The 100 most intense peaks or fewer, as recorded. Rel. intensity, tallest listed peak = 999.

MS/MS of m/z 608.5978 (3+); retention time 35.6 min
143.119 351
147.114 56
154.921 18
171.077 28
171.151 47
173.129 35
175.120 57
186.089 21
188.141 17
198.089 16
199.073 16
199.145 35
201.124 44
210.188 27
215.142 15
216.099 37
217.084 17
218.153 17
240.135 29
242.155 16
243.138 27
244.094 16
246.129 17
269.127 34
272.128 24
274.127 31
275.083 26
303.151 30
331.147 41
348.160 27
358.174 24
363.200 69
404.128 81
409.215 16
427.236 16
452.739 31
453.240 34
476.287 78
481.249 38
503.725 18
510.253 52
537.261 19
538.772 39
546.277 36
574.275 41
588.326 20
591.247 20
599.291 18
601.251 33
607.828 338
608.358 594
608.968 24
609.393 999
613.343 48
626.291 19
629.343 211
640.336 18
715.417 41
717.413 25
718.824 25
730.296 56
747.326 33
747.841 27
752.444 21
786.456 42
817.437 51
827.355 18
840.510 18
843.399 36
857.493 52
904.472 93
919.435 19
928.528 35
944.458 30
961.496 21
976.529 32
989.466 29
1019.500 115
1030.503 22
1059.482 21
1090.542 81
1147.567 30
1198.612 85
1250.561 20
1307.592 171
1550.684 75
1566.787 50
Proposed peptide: (+57.02)-LC(+57.02)NEC(+57.02)ADGSFHLSTR 55%; LC(+57.02)NEC(+57.02)ADGSFH(+57.02)LSTR 10%; anything else 35%
Neutral mass: 1822.772 Da
Ions assigned (first sequence):
143.119: a(1)
175.120: y(1)
244.094: int ADG
303.151: a(2)
331.147: b(2)
363.200: y(3)
404.128: int C(+57.02)NE
452.739: y(8)(2+)
453.240: y(8)(2+)+i
476.287: y(4)
510.253: y(9)(2+)
537.261: y(10)-NH3(2+)
613.343: y(5)
747.326: y(13)(2+)
827.355: y(14)(2+)
904.472: y(8)
1019.500: y(9)
1090.542: y(10)
1250.561: y(11)

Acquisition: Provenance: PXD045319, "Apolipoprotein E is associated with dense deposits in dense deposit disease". Organism: Homo sapiens. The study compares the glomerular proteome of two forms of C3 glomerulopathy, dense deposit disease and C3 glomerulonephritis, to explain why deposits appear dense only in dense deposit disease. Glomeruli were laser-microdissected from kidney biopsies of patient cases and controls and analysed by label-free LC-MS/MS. Protease: trypsin.